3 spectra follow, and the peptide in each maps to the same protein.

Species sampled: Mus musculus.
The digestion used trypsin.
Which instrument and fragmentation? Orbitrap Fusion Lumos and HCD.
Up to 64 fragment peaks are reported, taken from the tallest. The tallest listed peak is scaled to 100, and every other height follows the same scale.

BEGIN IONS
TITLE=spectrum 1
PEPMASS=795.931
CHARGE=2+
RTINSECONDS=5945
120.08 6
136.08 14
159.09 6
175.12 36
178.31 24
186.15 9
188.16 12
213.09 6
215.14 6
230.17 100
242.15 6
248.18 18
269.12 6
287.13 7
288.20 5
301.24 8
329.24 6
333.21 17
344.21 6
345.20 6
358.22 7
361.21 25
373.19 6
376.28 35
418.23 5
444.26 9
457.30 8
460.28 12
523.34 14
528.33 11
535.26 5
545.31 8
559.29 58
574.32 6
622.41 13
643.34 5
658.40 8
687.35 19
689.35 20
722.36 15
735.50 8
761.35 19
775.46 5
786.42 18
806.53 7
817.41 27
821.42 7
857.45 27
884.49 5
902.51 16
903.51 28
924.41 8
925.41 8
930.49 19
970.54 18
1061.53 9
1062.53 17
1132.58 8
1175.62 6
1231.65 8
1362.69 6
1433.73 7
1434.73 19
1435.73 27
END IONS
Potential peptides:
1. (+229.16)-MVNDQLMLLER: very high
Fragment annotation: 175.12: y1, 230.17: cleaved tag, 287.13: y2-NH3, 333.21: a1, 358.22: internal LML, 361.21: b1, 373.19: internal QLM, 460.28: b2, 574.32: b3, 689.35: b4, 817.41: b5, 884.49: y7-H2O, 902.51: y7, 930.49: b6, 1061.53: b7
Probable second peptide in the scan: (+229.16)-VDDQVAIVFK(+229.16), charge 2, m/z 796.48; its peaks: 376.28: y1, 444.26: b2, 523.34: y2, 559.29: b3, 622.41: y3, 687.35: b4, 735.50: y4, 786.42: b5, 806.53: y5, 857.45: b6, 970.54: b7

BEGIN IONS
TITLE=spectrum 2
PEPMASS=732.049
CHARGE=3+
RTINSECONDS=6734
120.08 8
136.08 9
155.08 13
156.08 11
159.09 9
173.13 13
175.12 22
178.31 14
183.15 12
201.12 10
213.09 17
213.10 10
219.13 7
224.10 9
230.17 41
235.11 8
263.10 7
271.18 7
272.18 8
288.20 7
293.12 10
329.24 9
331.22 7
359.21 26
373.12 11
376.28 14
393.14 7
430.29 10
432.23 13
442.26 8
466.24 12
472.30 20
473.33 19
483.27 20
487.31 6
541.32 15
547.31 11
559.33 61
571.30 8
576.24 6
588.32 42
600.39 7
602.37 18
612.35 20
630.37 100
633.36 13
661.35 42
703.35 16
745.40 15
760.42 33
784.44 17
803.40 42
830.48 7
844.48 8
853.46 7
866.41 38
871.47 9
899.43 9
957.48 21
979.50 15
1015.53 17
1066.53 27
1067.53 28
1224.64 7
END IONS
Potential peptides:
1. (+229.16)-EISAPGSSGLSIYDNWIR: very high
Fragment annotation: 136.08: immonium Y, 155.08: internal PG, 159.09: immonium W, 173.13: internal IS-CO, 175.12: y1, 201.12: internal IS, 230.17: cleaved tag, 271.18: y2-NH3, 288.20: y2, 331.22: a1, 359.21: b1, 393.14: internal YDN, 472.30: b2, 541.32: b3-H2O, 559.33: b3, 571.30: y4-NH3, 588.32: y4, 602.37: a4, 612.35: b4-H2O, 630.37: b4, 703.35: y5, 784.44: b6, 853.46: b7-H2O, 866.41: y6, 871.47: b7, 979.50: y7, 1015.53: b9, 1066.53: y8, 1067.53: y8 M+1

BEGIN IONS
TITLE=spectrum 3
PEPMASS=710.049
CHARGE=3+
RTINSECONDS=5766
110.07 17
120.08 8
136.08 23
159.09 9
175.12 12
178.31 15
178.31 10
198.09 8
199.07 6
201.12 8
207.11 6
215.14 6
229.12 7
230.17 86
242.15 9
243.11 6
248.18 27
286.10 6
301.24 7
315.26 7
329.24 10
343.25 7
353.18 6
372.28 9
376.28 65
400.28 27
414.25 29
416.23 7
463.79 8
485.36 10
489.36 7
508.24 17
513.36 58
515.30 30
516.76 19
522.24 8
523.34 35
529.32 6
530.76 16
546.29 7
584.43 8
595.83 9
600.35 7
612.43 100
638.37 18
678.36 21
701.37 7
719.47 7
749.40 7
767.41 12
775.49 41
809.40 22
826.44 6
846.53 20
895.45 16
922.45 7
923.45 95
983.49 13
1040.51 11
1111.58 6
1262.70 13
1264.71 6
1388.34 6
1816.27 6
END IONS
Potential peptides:
1. (+229.16)-GLLVYANQGSEEDFK(+229.16): very high
Fragment annotation: 120.08: immonium F, 136.08: immonium Y, 230.17: cleaved tag, 243.11: internal NQ, 372.28: a2, 376.28: y1, 400.28: b2, 485.36: a3, 513.36: b3, 523.34: y2, 584.43: a4, 612.43: b4, 638.37: y3, 749.40: y4-H2O, 767.41: y4, 775.49: b5, 846.53: b6, 983.49: y6, 1040.51: y7

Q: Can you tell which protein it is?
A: Aminopeptidase NAALADL1 (Naaladl1, Q7M758).

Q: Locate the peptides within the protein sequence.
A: GLLVYANQGSEEDFK (166-180), EISAPGSSGLSIYDNWIR (477-494), MVNDQLMLLER (659-669).

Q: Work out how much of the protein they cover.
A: They cover 6% of the protein, 44 of its 745 residues.